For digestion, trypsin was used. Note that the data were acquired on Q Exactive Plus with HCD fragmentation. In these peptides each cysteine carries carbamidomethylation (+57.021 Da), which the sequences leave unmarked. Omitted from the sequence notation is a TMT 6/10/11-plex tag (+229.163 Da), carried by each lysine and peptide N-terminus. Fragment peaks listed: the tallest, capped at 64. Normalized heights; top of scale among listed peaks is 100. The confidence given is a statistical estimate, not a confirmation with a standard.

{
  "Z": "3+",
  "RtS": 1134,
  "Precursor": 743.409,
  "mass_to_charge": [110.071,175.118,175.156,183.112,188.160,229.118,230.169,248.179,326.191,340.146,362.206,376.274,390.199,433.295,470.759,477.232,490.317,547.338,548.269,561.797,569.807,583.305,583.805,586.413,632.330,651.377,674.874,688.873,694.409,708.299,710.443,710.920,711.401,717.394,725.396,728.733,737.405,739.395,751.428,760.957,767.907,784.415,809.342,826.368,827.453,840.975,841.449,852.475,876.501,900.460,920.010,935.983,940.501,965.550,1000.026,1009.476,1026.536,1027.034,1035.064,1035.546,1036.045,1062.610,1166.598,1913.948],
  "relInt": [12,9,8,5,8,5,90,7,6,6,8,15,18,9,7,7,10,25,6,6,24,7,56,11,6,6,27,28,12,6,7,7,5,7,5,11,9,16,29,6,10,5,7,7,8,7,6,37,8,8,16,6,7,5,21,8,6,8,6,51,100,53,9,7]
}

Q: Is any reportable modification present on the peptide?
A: Modifications to report: none.

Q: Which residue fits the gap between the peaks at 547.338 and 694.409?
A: The difference is 147.071, which corresponds to phenylalanine (F), residue mass 147.068.

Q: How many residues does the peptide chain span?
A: A total of 15 residues.

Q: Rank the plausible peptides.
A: CSACTKPITGFGGGK (confident, 99%)

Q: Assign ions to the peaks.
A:
  230.169 tag ion
  362.206 a1
  376.274 y1
  390.199 b1
  433.295 y2
  477.232 b2
  490.317 y3
  547.338 y4
  548.269 b3
  583.805 b6 2+
  632.330 b7 2+
  688.873 b8 2+
  694.409 y5
  708.299 b4
  710.443 y10 2+
  737.405 precursor-H2O 3+
  739.395 b9 2+
  751.428 y6
  760.957 y11 2+
  767.907 b10 2+
  809.342 b5
  840.975 y12 2+
  852.475 y7
  876.501 y13 2+
  920.010 y14 2+
  965.550 y8
  1062.610 y9
  1166.598 b6

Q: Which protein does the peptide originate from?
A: Four and a half LIM domains protein 3 (FHL3, A0A8V0YPE1), residues 263 to 277.